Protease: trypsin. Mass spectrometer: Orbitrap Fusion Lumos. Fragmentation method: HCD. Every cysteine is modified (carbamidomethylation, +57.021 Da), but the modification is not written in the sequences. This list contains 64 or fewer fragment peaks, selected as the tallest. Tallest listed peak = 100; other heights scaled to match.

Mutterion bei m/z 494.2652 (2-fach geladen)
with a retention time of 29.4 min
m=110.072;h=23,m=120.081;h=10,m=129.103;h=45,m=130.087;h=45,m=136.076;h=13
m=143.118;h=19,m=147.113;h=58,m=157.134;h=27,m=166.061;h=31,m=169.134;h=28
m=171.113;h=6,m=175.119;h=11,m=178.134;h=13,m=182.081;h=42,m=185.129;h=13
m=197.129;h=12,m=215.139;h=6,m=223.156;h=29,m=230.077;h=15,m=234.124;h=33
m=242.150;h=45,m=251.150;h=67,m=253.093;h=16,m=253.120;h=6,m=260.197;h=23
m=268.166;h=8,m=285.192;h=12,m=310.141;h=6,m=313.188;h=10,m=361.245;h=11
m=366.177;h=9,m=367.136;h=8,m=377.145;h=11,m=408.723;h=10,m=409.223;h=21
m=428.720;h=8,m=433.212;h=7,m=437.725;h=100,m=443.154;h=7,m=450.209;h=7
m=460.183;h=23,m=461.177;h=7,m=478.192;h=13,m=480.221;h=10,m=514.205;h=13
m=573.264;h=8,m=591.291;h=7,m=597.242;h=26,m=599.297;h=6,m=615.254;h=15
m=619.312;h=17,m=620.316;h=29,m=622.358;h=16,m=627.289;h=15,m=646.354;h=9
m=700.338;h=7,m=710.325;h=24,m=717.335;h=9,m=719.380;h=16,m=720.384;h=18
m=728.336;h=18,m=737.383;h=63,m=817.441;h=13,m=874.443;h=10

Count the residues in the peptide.
A total of 8 residues.

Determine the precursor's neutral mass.
That works out to 986.516 Da: (m/z − 1.00728) × 2.

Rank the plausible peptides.
* LHDNFTIK (prob. 99%)

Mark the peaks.
Imm-H	110.072
Imm-F	120.081
y1-H2O	129.103
y1-NH3	130.087
y1	147.113
TI-H2O internal	197.129
TI internal	215.139
a2	223.156
DN internal	230.077
b2	251.150
HD internal	253.093
y2	260.197
y3	361.245
b3	366.177
HDN internal	367.136
DNF internal	377.145
y7-H2O++	428.720
y7++	437.725
DNFT internal	478.192
b4	480.221
HDNF internal	514.205
a5	599.297
y5	622.358
b5	627.289
a6	700.338
b6-H2O	710.325
b6	728.336
y6	737.383
y7	874.443

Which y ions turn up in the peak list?
y1, y2, y3, y5, y6 and y7.

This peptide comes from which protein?
Glyceraldehyde-3-phosphate dehydrogenase (Moth_0262, Q2RLU2), residues 164 to 171; the same sequence is also encoded elsewhere (other genes: 1).